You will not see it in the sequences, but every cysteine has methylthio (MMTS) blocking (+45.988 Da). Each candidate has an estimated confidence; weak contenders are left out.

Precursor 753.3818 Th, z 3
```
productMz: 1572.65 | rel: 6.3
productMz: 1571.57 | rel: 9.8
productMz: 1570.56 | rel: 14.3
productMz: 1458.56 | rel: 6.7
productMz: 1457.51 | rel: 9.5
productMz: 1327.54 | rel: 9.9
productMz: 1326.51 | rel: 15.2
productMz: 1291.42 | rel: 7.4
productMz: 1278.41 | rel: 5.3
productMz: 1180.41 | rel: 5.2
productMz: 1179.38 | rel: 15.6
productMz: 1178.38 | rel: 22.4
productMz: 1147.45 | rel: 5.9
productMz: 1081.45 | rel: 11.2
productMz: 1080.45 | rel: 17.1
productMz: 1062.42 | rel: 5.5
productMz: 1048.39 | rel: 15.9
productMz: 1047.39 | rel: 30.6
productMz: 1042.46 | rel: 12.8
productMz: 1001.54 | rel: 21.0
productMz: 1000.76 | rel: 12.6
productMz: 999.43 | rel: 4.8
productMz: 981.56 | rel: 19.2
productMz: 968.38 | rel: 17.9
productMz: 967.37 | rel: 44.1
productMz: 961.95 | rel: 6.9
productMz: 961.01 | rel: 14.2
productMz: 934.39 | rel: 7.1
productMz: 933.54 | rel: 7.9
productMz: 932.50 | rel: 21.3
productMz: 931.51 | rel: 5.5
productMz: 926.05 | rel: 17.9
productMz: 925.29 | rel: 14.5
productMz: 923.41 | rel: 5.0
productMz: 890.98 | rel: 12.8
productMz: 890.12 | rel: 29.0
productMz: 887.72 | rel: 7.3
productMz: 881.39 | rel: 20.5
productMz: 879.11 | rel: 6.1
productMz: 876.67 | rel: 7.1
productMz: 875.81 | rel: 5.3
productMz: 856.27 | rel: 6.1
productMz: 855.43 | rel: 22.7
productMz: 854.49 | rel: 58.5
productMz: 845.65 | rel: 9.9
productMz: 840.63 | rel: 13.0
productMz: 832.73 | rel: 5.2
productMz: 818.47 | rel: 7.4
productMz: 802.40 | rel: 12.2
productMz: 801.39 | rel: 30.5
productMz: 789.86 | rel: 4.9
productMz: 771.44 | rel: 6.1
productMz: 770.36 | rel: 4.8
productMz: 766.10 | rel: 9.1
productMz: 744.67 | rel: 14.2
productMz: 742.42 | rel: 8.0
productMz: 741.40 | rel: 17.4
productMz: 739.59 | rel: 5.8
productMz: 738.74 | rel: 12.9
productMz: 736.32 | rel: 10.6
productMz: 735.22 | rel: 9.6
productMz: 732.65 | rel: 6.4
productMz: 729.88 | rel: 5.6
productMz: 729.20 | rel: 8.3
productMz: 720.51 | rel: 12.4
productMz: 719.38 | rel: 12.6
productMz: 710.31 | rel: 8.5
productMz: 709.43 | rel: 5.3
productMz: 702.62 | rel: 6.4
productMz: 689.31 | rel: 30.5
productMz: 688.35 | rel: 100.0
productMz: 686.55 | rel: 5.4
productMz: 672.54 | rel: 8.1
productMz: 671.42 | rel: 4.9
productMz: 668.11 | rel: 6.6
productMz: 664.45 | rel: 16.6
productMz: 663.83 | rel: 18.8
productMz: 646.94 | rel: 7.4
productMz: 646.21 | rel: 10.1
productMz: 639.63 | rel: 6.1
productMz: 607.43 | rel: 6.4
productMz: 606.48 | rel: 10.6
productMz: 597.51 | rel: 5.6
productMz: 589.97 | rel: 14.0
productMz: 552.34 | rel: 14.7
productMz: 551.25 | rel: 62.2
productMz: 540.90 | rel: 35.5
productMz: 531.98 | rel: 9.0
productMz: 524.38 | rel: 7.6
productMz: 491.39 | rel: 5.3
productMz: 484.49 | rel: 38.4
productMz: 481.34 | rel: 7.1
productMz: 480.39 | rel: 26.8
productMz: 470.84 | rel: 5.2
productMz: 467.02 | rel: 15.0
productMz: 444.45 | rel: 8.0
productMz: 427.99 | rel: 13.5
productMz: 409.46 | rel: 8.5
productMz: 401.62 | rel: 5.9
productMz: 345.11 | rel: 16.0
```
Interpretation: TRPEQELLLMDMIHAAAYR
Est. probability: 99%
PTMs: none
Calculated mass: 2257.1347 Da
Precursor mass error: -4.9 ppm
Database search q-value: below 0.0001
Protein: Mitochondrial-processing peptidase subunit alpha (BEMITA_LOCUS7211, A0A9P0F3L7)
Residues: 255-273
Species: Bemisia tabaci
Neutral mass: 2257.124 Da
Order not fixed by the main ion series: T1-E6
Fragment assignments:
mz,ion
688.35,y6
551.25,y5
854.49,b7 or b14²⁺
967.37,b8
484.49,b8²⁺
540.90,b9²⁺
1047.39,y9
689.31,y6 13C
801.39,y7
890.12,b15²⁺
480.39,y4
1178.38,y10
932.50,y8
663.83,b11²⁺
968.38,b8 13C
741.40,b6
1080.45,b9
1048.39,y9 13C
1179.38,y10 13C
1326.51,b11
467.02,y8²⁺ or b4-NH3
552.34,y5 13C
961.01,b17²⁺
589.97,y10²⁺
427.99,b7²⁺
1042.46,b18²⁺
802.40,y7 13C
1081.45,b9 13C
606.48,b10²⁺
646.21,y11²⁺
1327.54,b11 13C
845.65,b14-H2O²⁺
1457.51,b12
531.98,b9-H2O²⁺
729.20,b12²⁺
742.42,b6 13C
933.54,y8 13C
524.38,y9²⁺
1291.42,y11
481.34,y4 13C
1458.56,b12 13C

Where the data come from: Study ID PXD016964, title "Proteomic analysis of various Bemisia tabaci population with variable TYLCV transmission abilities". This one is from Bemisia tabaci. Experimental condition: material: whole adult insects; medium: cotton seedlings. Cleavage enzyme: trypsin. MS used: LTQ Orbitrap Velos. Fragments were measured at unit resolution, so match them within 0.5 m/z.